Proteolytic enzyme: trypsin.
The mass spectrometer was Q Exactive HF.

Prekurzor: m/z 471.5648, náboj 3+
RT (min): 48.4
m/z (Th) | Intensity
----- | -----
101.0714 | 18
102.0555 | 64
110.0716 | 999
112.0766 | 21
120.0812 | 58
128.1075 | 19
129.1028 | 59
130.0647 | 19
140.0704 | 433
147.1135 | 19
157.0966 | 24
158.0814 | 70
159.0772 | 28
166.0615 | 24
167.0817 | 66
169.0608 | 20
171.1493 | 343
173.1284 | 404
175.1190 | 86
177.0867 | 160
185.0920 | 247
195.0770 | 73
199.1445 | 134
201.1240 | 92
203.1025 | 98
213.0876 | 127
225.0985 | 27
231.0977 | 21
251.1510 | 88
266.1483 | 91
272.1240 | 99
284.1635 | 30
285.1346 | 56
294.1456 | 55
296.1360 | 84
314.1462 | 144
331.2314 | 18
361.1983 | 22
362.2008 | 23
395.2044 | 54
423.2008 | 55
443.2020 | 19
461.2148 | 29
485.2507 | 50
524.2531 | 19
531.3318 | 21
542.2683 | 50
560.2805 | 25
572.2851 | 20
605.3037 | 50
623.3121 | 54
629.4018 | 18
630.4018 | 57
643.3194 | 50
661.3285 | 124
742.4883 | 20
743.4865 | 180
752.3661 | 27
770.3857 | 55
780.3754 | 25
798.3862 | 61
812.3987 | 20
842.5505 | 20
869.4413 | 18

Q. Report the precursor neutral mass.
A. Multiplying (m/z − 1.00728) by 3 gives a neutral mass of 1411.673 Da.

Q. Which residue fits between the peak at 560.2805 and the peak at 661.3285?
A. Observed 101.0480, residue mass 101.0477, matched to threonine (T).

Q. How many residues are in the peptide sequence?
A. A total of 13 residues.

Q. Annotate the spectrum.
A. y2 +SA 177.0867; y3 +H 314.1462; y4 +F 461.2148; y5 +V 560.2805; y6 +T 661.3285; y7 +H 798.3862; y10²⁺ +GDL 542.2683; b2 +ET 231.0977; b7 752.3661; y2-H2O 159.0772; y3-H2O 296.1360; y4-H2O 443.2020; y6-H2O 643.3194; y7-H2O 780.3754; b2-H2O 213.0876; a1 102.0555; a2 203.1025; int(VGD) 272.1240; int(GDLH) 423.2008; int(HTVF) 485.2507; immonium H 110.0716; immonium F 120.0812

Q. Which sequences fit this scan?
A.
1) ETVGDLHTVFHSA | 99%

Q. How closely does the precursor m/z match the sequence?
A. Theoretical m/z = 471.5650, thus error = -0.4 ppm.

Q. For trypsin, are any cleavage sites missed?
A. No.

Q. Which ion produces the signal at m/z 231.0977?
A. The peak at m/z 231.0977 is the ion b2, which here means the first 2 residues (ET), charge 1+.

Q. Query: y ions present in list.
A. y2, y3, y4, y5, y6, y7 and y10.